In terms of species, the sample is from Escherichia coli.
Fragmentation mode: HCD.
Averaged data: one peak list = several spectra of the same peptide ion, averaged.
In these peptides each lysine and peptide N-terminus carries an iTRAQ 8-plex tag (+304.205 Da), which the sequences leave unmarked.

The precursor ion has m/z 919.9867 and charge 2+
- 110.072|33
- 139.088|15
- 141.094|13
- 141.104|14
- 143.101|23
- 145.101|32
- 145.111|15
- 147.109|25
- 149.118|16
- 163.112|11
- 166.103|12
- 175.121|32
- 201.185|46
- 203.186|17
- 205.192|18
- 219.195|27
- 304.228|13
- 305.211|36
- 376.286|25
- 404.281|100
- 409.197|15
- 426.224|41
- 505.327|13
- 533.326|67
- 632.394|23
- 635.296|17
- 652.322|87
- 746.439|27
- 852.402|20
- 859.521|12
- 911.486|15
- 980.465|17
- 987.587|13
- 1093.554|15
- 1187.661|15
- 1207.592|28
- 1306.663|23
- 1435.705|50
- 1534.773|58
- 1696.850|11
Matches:
1. VEVNLQAEPEHNR - 99%
PTMs: only the fixed ones; Monoisotopic mass: 1837.9589 Da; Bonds covered: 9 of 12; Species: Escherichia coli
Assignments:
m/z 175.121: y1
m/z 426.224: y3
m/z 652.322: y5
m/z 852.402: y7
m/z 980.465: y8
m/z 1093.554: y9
m/z 1207.592: y10
m/z 1306.663: y11
m/z 1435.705: y12
m/z 404.281: b1
m/z 533.326: b2
m/z 632.394: b3
m/z 746.439: b4
m/z 859.521: b5
m/z 987.587: b6
m/z 1187.661: b8
m/z 409.197: y3-NH3
m/z 635.296: y5-NH3
m/z 376.286: a1
m/z 505.327: a2
m/z 911.486: prec-NH3(2+)
m/z 110.072: H immonium
m/z 305.211: tag ion